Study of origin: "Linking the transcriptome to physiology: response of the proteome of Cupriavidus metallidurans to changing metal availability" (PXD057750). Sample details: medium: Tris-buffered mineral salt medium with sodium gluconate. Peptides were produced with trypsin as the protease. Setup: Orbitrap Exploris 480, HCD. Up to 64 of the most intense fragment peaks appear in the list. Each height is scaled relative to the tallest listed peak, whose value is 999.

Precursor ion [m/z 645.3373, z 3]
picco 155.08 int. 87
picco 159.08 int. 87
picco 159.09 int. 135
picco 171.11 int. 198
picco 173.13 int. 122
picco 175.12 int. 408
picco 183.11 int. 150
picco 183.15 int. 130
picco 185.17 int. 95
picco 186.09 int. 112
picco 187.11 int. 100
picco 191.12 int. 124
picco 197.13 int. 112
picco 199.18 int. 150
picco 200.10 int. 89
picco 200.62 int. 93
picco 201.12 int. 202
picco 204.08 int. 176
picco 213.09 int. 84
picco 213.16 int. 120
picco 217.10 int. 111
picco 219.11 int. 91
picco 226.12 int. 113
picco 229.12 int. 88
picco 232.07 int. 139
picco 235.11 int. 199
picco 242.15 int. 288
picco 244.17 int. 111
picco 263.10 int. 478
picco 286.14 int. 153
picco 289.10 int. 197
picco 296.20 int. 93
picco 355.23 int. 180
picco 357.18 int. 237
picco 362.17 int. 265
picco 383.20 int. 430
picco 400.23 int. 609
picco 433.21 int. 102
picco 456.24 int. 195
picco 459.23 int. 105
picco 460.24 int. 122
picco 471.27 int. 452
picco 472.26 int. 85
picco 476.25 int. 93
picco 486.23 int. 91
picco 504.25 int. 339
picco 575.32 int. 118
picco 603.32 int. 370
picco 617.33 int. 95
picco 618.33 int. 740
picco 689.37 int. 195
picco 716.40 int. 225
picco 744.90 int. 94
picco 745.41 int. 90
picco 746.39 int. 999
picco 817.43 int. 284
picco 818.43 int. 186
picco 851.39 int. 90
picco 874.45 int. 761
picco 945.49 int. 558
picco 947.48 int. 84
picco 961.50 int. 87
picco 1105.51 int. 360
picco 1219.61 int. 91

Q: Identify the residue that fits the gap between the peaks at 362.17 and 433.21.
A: The peaks are 71.04 apart, matching alanine (A) with residue mass 71.04.

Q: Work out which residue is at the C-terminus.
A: Arginine (R)

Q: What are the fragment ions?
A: 171.11 (int VA); 175.12 (y1); 185.17 (int VL-28); 186.09 (int GAG); 191.12 (int AF-28); 200.10 (int AGA); 200.62 (y3^2); 204.08 (int C[+57.0215]A-28); 213.16 (int VL); 219.11 (int AF); 226.12 (int PQ); 232.07 (int C[+57.0215]A); 235.11 (a2); 242.15 (int VAA); 263.10 (b2); 289.10 (int C[+57.0215]AG); 355.23 (int AAVL); 357.18 (int DVAA); 362.17 (b3); 383.20 (y3-17); 400.23 (y3); 433.21 (b4); 471.27 (y4); 476.25 (a5); 486.23 (b5-18); 504.25 (b5); 575.32 (a6); 603.32 (b6); 618.33 (y5); 689.37 (y6); 716.40 (b7); 746.39 (y7); 817.43 (y8); 874.45 (y9); 945.49 (y10); 1105.51 (y11)

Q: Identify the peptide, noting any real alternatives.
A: FDVAAVLIC[+57.0215]AGAGAFAPQR (secure, 99%)

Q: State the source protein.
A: Ferredoxin--NADP reductase 1 (Rmet_1063, Q1LPH7), residues 121 to 139.

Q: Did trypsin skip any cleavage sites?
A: No missed sites.

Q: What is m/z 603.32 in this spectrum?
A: The identity of the m/z 603.32 peak is b6: the first 6 residues (FDVAAV), charge 1+.

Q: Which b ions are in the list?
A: b2, b3, b4, b5, b6 and b7.